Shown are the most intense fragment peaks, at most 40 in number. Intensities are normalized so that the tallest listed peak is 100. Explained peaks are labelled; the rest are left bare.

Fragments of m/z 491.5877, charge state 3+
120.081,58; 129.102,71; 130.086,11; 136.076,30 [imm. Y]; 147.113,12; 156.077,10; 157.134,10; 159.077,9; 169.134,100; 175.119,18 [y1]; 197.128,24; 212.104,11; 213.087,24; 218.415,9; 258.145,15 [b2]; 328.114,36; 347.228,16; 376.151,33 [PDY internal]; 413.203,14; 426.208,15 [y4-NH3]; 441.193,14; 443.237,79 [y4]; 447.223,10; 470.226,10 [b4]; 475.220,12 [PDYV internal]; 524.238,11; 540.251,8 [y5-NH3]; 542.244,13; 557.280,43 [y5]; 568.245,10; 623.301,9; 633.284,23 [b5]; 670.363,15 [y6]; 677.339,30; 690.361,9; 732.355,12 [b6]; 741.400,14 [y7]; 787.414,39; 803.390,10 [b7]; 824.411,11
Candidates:
  KEPDYVAINPNGR: 99%
Mods: none
Molecular formula: C64H101N19O21
Calculated mass: 1471.7419 Da
Bonds covered: 8 of 12
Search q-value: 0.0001
Observed mass: 1471.741 Da
Cleavage: one end was not made by the enzyme
Order not fixed by the main ion series: K1-E2, P3-D4, P10-G12

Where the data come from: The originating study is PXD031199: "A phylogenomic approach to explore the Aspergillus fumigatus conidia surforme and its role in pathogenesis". Sample details: material: conidial surface peptides (trypsin shaving); medium: potato dextrose agar. Enzyme: trypsin. The instrument in this experiment was Q Exactive HF.